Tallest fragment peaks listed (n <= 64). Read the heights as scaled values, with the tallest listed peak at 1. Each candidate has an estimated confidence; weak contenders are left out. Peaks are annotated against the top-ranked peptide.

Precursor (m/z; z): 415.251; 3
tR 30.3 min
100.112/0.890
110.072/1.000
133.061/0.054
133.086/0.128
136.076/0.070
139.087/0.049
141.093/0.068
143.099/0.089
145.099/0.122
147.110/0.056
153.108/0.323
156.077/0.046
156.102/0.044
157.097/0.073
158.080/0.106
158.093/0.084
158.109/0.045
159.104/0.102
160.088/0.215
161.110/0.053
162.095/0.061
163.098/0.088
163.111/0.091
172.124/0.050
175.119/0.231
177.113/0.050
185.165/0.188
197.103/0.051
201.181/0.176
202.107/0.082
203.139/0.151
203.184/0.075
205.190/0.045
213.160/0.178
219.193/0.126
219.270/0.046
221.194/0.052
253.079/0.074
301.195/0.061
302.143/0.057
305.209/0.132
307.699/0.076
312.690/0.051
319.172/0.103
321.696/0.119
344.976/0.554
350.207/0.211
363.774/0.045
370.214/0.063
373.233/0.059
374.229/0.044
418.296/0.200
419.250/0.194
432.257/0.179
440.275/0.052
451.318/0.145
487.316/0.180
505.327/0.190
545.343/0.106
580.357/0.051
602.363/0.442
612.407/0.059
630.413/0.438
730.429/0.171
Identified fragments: 110.072 [imm. H] | 158.093 [y1-NH3] | 160.088 [y3^2] | 175.119 [y1] | 302.143 [y3-NH3] | 305.209 [tag ion] | 312.690 [b3-H2O^2] | 319.172 [y3] | 321.696 [b3^2] | 350.207 [b4^2] | 370.214 [y7^2] | 418.296 [b1] | 432.257 [y4] | 487.316 [b2-H2O] | 505.327 [b2] | 545.343 [y5] | 602.363 [y6]
Peptide candidates: {"(itraq8)-LSHGLLSGR": "secure, 99%"}
Modified residues: an iTRAQ 8-plex tag on the N-terminus | Chemical formula: C47[13C]7H94N17[15N]O15 | Theoretical neutral mass: 1242.7351 Da | Backbone bonds with an ion: 7 of 8 | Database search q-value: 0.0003 | Organism: Penaeus vannamei | Precursor neutral mass: 1242.731 Da | Residues whose order the peaks leave open: S7-G8

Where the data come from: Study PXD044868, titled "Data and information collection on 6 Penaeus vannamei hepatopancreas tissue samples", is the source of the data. Source species: Penaeus vannamei. Recorded for this sample: material: hepatopancreas; treatment: white spot syndrome virus infection; time: 12 h post infection. Protease: trypsin. Run on Q Exactive HF.